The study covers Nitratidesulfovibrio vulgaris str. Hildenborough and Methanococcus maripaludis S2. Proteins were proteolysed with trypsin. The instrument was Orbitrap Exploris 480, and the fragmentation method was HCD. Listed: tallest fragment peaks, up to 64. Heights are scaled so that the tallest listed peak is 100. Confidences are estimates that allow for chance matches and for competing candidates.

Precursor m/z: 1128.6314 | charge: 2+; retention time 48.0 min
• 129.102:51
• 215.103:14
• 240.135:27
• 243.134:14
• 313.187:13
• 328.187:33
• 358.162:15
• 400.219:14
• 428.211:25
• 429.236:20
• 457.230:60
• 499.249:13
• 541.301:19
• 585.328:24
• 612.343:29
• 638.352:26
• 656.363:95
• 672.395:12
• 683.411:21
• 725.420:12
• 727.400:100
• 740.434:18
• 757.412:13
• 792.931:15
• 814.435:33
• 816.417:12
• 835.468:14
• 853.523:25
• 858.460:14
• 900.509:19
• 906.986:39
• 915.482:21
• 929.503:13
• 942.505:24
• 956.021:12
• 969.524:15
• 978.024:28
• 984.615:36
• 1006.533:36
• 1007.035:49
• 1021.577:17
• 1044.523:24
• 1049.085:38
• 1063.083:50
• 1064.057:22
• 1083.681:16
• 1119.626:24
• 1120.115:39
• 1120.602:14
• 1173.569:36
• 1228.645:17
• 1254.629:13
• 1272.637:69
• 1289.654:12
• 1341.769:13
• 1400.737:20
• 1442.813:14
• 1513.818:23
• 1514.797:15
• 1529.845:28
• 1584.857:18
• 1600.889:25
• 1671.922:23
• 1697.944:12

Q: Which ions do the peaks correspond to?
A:
b7 727.400
b6 656.363
b12 1272.637
b4 457.230
b21^2 1063.083
b20^2 isotope 1007.035
prec-NH3^2 1120.115
b17^2 906.986
y10 984.615
b20^2 1006.533
b11 1173.569
b3 328.187
b8 814.435
b19^2 978.024
y15 1529.845
b6-H2O 638.352
y16 1600.889
b18^2 942.505
prec-H2O^2 1119.626
b5 585.328
b10 1044.523
y17 1671.922
b14 1513.818
b9 915.482
b13 1400.737
a4 429.236
y18^2 900.509
y6-H2O 541.301
b15 1584.857
y20^2 1021.577
y11 1083.681
internal-DLE 358.162
b15^2 792.931
y14 1442.813
b2 215.103
internal-EKAA 400.219
internal-LE 243.134
y13 1341.769
b12-H2O 1254.629
internal-AAGL 313.187
b14^2 757.412
b16 1697.944
y7 672.395
y8-H2O 725.420
y19-H2O^2 956.021

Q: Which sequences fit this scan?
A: VDLEKAASTEEVKLALDAAGLL (0.99)

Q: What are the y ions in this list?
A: y7, y10, y11, y13, y14, y15, y16, y17, y18 and y20.